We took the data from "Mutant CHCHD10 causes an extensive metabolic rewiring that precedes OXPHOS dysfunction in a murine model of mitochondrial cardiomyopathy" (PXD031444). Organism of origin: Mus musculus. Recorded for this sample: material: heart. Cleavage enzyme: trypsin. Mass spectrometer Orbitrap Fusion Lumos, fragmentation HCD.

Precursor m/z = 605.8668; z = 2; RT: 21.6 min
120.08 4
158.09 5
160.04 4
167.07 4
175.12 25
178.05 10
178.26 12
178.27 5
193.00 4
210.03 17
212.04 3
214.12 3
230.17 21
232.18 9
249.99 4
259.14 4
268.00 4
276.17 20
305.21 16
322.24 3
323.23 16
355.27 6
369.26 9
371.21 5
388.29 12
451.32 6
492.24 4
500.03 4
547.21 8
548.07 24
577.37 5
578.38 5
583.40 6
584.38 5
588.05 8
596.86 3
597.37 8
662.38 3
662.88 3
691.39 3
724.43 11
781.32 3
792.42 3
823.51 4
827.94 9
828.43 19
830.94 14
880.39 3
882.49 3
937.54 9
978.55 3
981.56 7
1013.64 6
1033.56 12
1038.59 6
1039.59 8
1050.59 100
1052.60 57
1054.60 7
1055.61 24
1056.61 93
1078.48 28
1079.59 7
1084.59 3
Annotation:
- imm. F, 120.08
- y1-NH3, 158.09
- y1, 175.12
- intact tag, 305.21
- y3-NH3, 371.21
- b3, 577.37
- prec-H2O++, 596.86
- y6, 691.39
- b4, 724.43
- b5, 823.51
- b6, 937.54
ID: K[TMTpro]SGFVNVR
Probability correct: 0.75
Also possible: [TMTpro]-KSGFVNVR [0.05]; something else [0.20]
Neutral mass: 1209.719 Da